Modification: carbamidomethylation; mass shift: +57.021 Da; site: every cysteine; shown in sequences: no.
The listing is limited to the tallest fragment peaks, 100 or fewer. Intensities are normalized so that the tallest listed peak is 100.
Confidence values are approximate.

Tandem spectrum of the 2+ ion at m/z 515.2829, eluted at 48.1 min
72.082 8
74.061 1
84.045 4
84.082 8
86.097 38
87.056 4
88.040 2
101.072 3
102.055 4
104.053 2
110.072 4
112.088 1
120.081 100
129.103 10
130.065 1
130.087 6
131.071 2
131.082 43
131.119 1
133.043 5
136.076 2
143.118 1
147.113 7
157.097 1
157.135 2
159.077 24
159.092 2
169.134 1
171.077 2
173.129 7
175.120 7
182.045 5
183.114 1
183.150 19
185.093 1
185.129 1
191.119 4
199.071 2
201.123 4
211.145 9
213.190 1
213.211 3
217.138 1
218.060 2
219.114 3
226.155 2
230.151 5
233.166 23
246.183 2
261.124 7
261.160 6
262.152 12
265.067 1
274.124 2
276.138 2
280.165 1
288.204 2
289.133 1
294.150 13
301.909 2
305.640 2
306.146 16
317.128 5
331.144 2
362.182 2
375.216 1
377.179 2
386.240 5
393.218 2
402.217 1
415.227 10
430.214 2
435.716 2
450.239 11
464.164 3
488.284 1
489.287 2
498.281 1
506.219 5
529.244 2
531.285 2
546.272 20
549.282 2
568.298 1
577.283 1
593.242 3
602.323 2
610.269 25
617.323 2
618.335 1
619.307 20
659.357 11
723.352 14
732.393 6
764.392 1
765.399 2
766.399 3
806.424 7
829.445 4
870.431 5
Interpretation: LSPIIEDSR
Reliability: 0.99
Other contenders: nothing close
Chemical formula: C44H76N12O16; From protein: Mitotic checkpoint serine/threonine-protein kinase BUB1 beta (BUB1B, O60566); Residues whose order the peaks leave open: L1-S2
Labelled peaks: 86.10: imm L/I | 619.31: y5 | 262.15: y2 | 415.23: y7 2+ | 173.13: a2 | 175.12: y1 | 732.39: y6 | 506.22: y4 | 201.12: b2 | 829.45: y7 | 102.06: imm E | 84.05: imm E-H2O | 377.18: y3 | 88.04: imm D | 183.11: b2-H2O | 112.09: imm R-NH3 | 280.17: b3-H2O
Probable second peptide in the scan: SAFLCGVM(ox)K, charge 2, m/z 514.75; its peaks: 147.11: y1 | 159.08: b2 | 294.15: y2 | 306.15: b3 | 393.22: y3 | 450.24: y4 | 610.27: y5 | 723.35: y6 | 870.43: y7

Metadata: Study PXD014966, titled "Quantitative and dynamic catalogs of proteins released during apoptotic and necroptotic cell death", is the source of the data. The sample derives from Homo sapiens. Recorded for this sample: time: 7 h; method: label-free. Cleavage enzyme: trypsin. Fragmentation type: HCD.